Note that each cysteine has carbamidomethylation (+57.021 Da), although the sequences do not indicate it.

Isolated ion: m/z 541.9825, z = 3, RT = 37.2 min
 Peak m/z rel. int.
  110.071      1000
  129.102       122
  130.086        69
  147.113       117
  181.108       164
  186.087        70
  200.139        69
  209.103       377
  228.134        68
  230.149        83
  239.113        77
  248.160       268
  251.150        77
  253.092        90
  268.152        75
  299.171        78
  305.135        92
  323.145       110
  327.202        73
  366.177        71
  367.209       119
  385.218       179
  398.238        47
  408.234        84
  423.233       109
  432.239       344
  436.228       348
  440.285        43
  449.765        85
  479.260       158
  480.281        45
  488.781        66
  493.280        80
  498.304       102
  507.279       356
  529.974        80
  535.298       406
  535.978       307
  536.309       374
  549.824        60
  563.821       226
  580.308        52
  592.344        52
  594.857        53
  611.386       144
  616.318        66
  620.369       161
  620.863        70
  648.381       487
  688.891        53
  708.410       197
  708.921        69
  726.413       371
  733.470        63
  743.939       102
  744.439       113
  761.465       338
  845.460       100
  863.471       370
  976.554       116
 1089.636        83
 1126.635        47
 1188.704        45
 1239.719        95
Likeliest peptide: HANIVLLHDIIHTK (almost certain, 99%)
Modifications: none
Molecular formula: C74H122N22O19
Theoretical neutral mass: 1622.9257 Da
Error: +0.0 ppm
Share of listed intensity explained: 91%
Residues the ladder does not order: none
Explained peaks: {"110.071": "imm. H", "129.102": "y1-H2O", "130.086": "y1-NH3", "147.113": "y1", "181.108": "a2", "186.087": "int. AN", "200.139": "int. NI-CO", "209.103": "b2", "228.134": "int. NI", "230.149": "y2-H2O", "239.113": "int. HT", "248.160": "y2", "251.150": "int. LH", "253.092": "int. HD", "268.152": "b5²⁺", "299.171": "int. ANI", "305.135": "b3-H2O", "323.145": "b3", "327.202": "int. NIV", "366.177": "int. LHD", "367.209": "y3-H2O", "385.218": "y3", "398.238": "int. ANIV", "408.234": "a4", "423.233": "y7-H2O²⁺", "432.239": "y7²⁺", "436.228": "b4", "440.285": "int. NIVL", "449.765": "b8²⁺", "479.260": "int. LLHD", "488.781": "y8²⁺", "498.304": "y4", "507.279": "b9²⁺", "535.298": "b5", "535.978": "prec-H2O³⁺", "536.309": "prec-NH3³⁺", "563.821": "b10²⁺", "594.857": "y10²⁺", "611.386": "y5", "648.381": "b6", "688.891": "b12²⁺", "726.413": "y6", "733.470": "a7", "743.939": "y13²⁺", "744.439": "b7-NH3", "761.465": "b7", "845.460": "y7-H2O", "863.471": "y7", "976.554": "y8", "1089.636": "y9", "1126.635": "b10", "1188.704": "y10", "1239.719": "b11"}

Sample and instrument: organism=Homo sapiens. The proteins had been digested by trypsin. These are HCD spectra.